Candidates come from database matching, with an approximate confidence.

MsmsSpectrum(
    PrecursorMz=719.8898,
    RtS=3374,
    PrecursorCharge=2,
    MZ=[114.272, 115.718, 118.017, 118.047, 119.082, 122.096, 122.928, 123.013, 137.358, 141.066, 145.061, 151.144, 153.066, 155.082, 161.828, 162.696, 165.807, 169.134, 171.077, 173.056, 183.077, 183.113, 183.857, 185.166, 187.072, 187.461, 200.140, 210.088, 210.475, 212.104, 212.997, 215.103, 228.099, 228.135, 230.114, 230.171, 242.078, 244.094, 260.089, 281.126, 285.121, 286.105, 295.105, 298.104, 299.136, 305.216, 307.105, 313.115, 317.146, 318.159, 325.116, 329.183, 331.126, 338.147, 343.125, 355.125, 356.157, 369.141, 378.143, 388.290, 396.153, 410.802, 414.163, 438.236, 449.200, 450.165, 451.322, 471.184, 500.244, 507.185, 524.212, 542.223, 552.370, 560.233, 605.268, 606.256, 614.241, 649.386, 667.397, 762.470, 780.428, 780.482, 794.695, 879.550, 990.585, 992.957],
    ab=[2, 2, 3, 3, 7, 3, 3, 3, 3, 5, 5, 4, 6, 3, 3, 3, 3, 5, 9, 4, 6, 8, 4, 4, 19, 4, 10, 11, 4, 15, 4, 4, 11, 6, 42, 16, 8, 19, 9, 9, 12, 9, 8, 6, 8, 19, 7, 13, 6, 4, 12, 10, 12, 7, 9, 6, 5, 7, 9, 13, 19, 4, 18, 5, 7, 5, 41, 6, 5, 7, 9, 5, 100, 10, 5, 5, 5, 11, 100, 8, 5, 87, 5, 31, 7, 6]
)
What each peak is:
451.322	y1+
552.370	y2+
667.397	y3+
780.482	y4+
879.550	y5+
187.072	b2+
244.094	b3+
331.126	b4+
560.233	b6+
649.386	y3-H2O+
762.470	y4-H2O+
990.585	y6-NH3+
313.115	b4-H2O+
414.163	b5-H2O+
542.223	b6-H2O+
145.061	int. GS
173.056	int. DG
200.140	int. QV-CO
212.104	int. TQ-H2O
228.135	int. QV
230.114	int. TQ
242.078	int. DGS-H2O
260.089	int. DGS
299.136	int. STQ-H2O
317.146	int. STQ
329.183	int. TQV
305.216	cleaved tag
ID: ADGSTQVIDTK[+304.2071]
Probability: 0.99
Other possibilities: none close
Explained intensity: 63%
Backbone bonds with an ion: 8 of 10
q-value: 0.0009
Protein: Dihydrolipoyl dehydrogenase, mitochondrial (Dld, O08749)
Protein positions: 167-177
Taxon: Mus musculus
Measured neutral mass: 1437.765 Da
Order taken from the database: A1-D2, T5-Q6

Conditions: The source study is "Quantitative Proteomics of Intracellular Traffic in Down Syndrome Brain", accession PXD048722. Source organism: Mus musculus. Cortex synaptic (Triton-insoluble) fraction; urea/thiourea extraction, barocycler trypsin digestion, TMTpro 16plex labelling, high-pH reversed-phase fractionation with concatenation; nanoLC C18 on Orbitrap Eclipse with FAIMS (CV -45/-60/-75), HCD MS2. The sample was digested using trypsin.